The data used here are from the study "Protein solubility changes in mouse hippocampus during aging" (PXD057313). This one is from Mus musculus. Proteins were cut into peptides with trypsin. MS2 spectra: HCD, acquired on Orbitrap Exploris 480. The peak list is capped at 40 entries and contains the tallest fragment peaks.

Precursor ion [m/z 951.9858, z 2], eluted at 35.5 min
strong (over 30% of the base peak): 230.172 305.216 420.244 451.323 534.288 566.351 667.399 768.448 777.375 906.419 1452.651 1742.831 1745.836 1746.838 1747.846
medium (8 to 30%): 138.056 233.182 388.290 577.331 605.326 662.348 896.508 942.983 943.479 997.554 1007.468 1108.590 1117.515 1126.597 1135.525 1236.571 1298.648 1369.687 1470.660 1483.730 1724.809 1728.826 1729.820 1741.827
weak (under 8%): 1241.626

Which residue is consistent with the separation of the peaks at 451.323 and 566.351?
The peaks are 115.028 apart, matching aspartate (D) with residue mass 115.027.

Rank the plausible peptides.
(tmtpro)-DNAGDETQTTDK(tmtpro)
ID confidence: 99%
Not ruled out: n/a

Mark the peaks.
451.32 -> y1, 566.35 -> y2, 667.40 -> y3, 768.45 -> y4, 896.51 -> y5, 997.55 -> y6, 1126.60 -> y7, 1241.63 -> y8, 1298.65 -> y9, 1369.69 -> y10, 1483.73 -> y11, 420.24 -> b1, 534.29 -> b2, 605.33 -> b3, 662.35 -> b4, 777.38 -> b5, 906.42 -> b6, 1007.47 -> b7, 1135.53 -> b8, 1236.57 -> b9, 1452.65 -> b11, 1108.59 -> y7-H2O, 1117.52 -> b8-H2O, 577.33 -> a3, 942.98 -> p-H2O 2+, 943.48 -> p-NH3 2+, 305.22 -> intact tag